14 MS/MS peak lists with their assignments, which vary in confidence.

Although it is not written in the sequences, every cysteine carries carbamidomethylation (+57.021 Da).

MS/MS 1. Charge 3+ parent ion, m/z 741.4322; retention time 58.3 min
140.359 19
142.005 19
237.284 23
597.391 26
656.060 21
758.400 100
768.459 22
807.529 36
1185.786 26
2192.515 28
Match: IKELIPLPVYANLPSDLQAK
ID confidence: tentative
Precursor neutral mass: 2221.275 Da
Marked peaks:
| m/z | ion |
|---|---|
| 597.391 | b5 |
| 758.400 | y7 |
| 807.529 | b7 |

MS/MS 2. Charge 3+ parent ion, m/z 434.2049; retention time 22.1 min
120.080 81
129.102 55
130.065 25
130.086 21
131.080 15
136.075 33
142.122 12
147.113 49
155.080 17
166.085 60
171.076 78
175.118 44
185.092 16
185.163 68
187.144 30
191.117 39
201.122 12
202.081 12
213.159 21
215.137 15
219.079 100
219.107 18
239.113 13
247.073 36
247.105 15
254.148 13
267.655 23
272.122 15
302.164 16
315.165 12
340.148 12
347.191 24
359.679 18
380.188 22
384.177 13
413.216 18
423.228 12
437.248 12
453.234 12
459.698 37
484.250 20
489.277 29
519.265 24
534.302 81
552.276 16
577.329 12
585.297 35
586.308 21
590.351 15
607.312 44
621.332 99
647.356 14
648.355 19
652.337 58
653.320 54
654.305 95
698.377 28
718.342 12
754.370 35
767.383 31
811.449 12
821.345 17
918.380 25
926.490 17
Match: unassigned
Precursor neutral mass: 1299.593 Da

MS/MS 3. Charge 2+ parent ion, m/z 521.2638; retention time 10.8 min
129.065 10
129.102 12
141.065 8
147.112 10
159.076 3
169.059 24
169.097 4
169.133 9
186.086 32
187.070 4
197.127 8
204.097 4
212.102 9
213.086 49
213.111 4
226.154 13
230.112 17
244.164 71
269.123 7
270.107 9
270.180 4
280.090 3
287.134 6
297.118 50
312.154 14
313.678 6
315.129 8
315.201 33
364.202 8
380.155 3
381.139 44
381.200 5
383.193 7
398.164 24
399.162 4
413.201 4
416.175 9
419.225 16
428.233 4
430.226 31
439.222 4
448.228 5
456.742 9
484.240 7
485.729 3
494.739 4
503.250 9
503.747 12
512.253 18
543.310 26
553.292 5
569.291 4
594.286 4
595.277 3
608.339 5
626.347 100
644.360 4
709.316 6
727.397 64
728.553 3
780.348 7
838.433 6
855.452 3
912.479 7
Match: unassigned
Precursor neutral mass: 1040.513 Da

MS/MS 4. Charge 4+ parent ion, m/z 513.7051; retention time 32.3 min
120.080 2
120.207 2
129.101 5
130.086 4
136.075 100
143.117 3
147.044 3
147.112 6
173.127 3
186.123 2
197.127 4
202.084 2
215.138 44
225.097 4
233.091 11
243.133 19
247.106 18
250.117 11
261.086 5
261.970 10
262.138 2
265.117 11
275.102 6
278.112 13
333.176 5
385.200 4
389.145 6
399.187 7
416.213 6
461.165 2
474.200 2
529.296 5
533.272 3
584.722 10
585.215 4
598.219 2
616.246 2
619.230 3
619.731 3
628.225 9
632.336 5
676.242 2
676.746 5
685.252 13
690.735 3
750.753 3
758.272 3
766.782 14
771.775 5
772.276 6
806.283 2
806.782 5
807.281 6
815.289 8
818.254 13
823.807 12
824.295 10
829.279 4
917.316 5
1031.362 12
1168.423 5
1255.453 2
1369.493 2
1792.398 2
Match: not identified
Precursor neutral mass: 2050.791 Da

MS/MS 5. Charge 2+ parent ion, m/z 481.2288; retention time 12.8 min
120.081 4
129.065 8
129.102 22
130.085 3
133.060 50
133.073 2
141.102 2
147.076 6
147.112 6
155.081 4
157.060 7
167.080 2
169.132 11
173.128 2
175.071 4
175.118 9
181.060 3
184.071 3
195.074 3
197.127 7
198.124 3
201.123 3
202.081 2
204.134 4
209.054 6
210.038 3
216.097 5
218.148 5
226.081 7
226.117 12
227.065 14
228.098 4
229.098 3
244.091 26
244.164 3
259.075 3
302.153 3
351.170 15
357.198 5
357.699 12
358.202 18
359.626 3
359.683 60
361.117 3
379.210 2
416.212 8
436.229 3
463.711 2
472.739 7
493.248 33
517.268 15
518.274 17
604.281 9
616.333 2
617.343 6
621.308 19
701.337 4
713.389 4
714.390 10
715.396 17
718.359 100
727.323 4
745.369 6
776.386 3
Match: DQPQGGGFR
ID confidence: confident
Mass error: +1.8 ppm
Organism: Caenorhabditis elegans
Precursor neutral mass: 960.443 Da
Marked peaks:
| m/z | ion |
|---|---|
| 120.081 | imm. F |
| 175.118 | y1 |
| 198.124 | QP-CO internal |
| 216.097 | a2 |
| 226.081 | b2-H2O |
| 226.117 | QP internal |
| 227.065 | b2-NH3 |
| 244.091 | b2 |
| 351.170 | y7-NH3++ |
| 359.683 | y7++ |
| 379.210 | y3 |
| 436.229 | y4 |
| 493.248 | y5 |
| 604.281 | y6-NH3 |
| 621.308 | y6 |
| 701.337 | y7-NH3 |
| 718.359 | y7 |

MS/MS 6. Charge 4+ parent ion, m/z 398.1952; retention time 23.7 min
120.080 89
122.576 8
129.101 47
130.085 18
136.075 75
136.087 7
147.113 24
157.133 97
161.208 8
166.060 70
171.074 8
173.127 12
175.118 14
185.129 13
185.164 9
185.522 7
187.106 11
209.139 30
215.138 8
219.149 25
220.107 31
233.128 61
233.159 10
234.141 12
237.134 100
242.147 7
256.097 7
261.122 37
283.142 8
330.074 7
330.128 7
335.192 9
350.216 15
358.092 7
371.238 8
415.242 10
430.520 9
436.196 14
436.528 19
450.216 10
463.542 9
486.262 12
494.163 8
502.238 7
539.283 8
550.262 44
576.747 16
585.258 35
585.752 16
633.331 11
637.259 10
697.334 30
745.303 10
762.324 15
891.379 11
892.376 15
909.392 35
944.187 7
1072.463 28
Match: unknown
Precursor neutral mass: 1588.752 Da

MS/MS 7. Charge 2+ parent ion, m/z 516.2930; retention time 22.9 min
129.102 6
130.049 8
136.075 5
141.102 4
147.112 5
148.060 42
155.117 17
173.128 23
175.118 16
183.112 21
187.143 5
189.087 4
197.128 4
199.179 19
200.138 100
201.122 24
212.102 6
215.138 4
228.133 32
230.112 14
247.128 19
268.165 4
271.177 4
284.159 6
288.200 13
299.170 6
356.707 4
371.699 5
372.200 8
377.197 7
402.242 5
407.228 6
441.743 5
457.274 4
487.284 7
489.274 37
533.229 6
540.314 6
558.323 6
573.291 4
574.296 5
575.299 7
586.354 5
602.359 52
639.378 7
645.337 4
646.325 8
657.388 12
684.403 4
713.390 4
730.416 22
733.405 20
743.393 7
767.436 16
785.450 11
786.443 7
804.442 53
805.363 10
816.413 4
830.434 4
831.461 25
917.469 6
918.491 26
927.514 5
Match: LSTQLSQVR
ID confidence: fairly confident
Mass error: -5.5 ppm
Organism: Caenorhabditis elegans
Precursor neutral mass: 1030.571 Da
Marked peaks:
| m/z | ion |
|---|---|
| 173.128 | a2 |
| 175.118 | y1 |
| 183.112 | b2-H2O |
| 201.122 | b2 |
| 284.159 | b3-H2O |
| 356.707 | y6-H2O++ |
| 402.242 | y3 |
| 407.228 | y7-H2O++ |
| 489.274 | y4 |
| 602.359 | y5 |
| 713.390 | y6-NH3 |
| 730.416 | y6 |
| 831.461 | y7 |
| 918.491 | y8 |

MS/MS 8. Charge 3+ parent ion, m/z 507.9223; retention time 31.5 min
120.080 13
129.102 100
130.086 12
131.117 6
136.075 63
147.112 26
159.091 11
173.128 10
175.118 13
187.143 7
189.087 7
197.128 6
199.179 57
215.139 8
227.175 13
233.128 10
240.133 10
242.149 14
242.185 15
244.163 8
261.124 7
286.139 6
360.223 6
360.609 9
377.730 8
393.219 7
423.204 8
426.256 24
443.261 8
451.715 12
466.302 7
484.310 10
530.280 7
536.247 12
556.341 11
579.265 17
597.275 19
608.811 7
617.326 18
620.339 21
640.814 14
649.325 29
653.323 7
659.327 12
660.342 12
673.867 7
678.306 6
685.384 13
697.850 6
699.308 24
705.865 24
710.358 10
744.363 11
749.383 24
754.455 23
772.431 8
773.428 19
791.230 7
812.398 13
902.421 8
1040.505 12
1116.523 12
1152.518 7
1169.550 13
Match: no reliable match
Precursor neutral mass: 1520.745 Da

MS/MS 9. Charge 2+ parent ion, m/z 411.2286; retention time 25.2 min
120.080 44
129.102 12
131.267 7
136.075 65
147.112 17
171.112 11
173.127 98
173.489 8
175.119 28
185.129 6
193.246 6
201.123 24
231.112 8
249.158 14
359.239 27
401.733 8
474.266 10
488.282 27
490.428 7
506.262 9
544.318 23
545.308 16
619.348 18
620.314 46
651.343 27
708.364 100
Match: LGYEAIR
ID confidence: fairly confident
Mass error: -2.0 ppm
Organism: Caenorhabditis elegans
Precursor neutral mass: 820.443 Da
Marked peaks:
| m/z | ion |
|---|---|
| 136.075 | imm. Y |
| 171.112 | b2 |
| 175.119 | y1 |
| 185.129 | AI internal |
| 359.239 | y3 |
| 488.282 | y4 |
| 651.343 | y5 |
| 708.364 | y6 |

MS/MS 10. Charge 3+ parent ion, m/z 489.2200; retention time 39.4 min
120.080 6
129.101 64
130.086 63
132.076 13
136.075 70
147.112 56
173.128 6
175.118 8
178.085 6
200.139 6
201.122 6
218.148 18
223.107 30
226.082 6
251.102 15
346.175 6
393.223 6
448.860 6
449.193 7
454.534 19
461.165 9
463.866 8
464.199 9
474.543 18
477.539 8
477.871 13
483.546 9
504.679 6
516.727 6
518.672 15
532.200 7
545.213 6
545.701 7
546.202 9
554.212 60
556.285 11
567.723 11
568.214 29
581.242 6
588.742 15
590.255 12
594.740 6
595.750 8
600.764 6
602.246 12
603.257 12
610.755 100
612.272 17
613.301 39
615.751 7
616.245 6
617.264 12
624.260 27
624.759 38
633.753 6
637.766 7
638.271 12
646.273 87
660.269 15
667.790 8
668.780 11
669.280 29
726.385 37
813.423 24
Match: no confident match
Precursor neutral mass: 1464.638 Da

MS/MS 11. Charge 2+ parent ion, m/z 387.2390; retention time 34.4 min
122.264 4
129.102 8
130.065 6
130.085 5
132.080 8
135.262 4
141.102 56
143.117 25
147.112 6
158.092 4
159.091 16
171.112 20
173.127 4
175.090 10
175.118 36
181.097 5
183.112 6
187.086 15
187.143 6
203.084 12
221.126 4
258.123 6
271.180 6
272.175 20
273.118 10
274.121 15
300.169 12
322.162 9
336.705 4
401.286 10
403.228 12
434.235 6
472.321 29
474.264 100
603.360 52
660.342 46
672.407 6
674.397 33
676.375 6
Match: VAMAILR
ID confidence: fairly confident
Mass error: +0.7 ppm
Precursor neutral mass: 772.463 Da
Marked peaks:
| m/z | ion |
|---|---|
| 143.117 | a2 |
| 158.092 | y1-NH3 |
| 171.112 | b2 |
| 175.118 | y1 |
| 274.121 | AMA internal |
| 401.286 | y3 |
| 472.321 | y4 |
| 603.360 | y5 |
| 674.397 | y6 |

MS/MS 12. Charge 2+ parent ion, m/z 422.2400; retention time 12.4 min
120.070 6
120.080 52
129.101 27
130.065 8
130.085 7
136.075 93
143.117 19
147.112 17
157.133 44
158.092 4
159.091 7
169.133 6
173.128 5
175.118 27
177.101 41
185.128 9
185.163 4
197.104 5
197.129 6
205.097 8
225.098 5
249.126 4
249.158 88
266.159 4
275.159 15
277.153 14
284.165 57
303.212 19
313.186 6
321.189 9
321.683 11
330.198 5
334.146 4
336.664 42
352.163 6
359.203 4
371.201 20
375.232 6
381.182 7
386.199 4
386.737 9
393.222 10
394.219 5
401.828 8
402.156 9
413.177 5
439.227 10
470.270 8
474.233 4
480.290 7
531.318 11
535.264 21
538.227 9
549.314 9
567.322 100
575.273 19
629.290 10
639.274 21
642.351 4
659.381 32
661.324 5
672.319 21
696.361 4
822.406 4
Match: YLPVSHK
ID confidence: tentative
Precursor neutral mass: 842.465 Da
Marked peaks:
| m/z | ion |
|---|---|
| 129.101 | y1-H2O |
| 130.085 | y1-NH3 |
| 136.075 | imm. Y |
| 147.112 | y1 |
| 169.133 | PV-CO internal |
| 197.104 | SH-CO internal |
| 197.129 | PV internal |
| 225.098 | SH internal |
| 249.158 | a2 |
| 266.159 | y2-H2O |
| 275.159 | y5-H2O++ |
| 277.153 | b2 |
| 284.165 | y5++ |
| 371.201 | y3 |
| 470.270 | y4 |
| 549.314 | y5-H2O |
| 567.322 | y5 |

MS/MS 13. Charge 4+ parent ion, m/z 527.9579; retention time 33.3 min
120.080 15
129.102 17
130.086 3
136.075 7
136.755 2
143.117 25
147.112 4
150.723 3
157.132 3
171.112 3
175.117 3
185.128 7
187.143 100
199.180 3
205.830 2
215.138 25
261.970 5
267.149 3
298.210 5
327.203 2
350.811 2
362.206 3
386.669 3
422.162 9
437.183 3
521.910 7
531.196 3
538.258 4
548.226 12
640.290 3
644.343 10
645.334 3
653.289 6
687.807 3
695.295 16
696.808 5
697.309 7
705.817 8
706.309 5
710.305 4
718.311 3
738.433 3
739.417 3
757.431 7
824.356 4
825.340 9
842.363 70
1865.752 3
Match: not identified
Precursor neutral mass: 2107.802 Da

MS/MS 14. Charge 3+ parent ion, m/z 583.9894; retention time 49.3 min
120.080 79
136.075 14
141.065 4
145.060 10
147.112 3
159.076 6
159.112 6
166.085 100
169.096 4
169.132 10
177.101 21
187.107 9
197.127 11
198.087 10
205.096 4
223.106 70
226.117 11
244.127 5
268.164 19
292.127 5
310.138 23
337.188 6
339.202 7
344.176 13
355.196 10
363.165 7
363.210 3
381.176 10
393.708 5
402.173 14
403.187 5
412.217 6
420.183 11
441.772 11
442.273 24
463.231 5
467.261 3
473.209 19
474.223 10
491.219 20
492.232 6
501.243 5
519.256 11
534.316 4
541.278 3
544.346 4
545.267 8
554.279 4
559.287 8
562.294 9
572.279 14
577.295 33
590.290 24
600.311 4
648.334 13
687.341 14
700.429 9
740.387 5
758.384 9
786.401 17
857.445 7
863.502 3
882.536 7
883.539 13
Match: ISGQVSPAFYGVVQAVK
ID confidence: tentative
Precursor neutral mass: 1748.946 Da
Marked peaks:
| m/z | ion |
|---|---|
| 120.080 | imm. F |
| 136.075 | imm. Y |
| 147.112 | y1 |
| 159.112 | y3++ |
| 467.261 | b5-H2O |
| 544.346 | y5 |
| 554.279 | b6-H2O |
| 700.429 | y7 |
| 740.387 | b8 |
| 863.502 | y8 |

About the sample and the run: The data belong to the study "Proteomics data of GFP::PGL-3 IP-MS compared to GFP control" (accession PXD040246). Sample origin: Caenorhabditis elegans. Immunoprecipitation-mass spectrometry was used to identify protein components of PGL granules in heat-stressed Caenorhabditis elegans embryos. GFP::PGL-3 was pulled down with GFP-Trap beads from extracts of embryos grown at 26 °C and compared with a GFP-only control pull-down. The sample: material: embryos; treatment: heat stress (26 °C); extract: GFP-Trap immunoprecipitation. The enzyme used for digestion was trypsin. The mass spectrometer used was Orbitrap Exploris 480, with HCD as the fragmentation method.